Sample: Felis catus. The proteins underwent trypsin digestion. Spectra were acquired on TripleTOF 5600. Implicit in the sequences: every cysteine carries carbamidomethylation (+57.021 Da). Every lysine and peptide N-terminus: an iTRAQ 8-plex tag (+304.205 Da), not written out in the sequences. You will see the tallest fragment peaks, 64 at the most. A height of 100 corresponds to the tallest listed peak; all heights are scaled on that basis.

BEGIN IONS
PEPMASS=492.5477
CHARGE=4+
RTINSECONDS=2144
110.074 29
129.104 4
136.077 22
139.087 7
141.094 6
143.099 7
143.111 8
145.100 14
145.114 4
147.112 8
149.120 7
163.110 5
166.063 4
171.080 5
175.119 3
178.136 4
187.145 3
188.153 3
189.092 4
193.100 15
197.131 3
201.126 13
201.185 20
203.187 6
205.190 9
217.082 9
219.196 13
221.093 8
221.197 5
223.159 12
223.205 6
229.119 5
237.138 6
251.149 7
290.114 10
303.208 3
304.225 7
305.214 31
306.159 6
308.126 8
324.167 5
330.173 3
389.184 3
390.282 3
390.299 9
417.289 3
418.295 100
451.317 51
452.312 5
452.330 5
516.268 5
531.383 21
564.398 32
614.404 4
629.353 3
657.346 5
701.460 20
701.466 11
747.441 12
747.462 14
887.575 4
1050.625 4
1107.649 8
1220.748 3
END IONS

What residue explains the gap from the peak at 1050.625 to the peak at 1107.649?
A gap of 57.024 fits glycine (G), residue mass 57.021.

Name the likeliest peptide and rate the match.
LLTDLGYSVHIK
Certainty: very strong

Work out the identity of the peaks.
451.32 (y1 +K); 564.40 (y2 +I); 701.46 (y3 +H); 887.58 (y5 +SV); 1050.63 (y6 +Y); 1107.65 (y7 +G); 1220.75 (y8 +L); 418.30 (b1 +L); 531.38 (b2 +L); 747.46 (b4 +TD); 390.30 (a1); 193.10 (int GY-CO); 217.08 (int TD); 221.09 (int GY); 229.12 (int DL); 251.15 (int HI); 290.11 (int GYS-H2O); 306.16 (int SVH-H2O); 308.13 (int GYS); 324.17 (int SVH); 110.07 (imm. H); 136.08 (imm. Y); 305.21 (cleaved tag)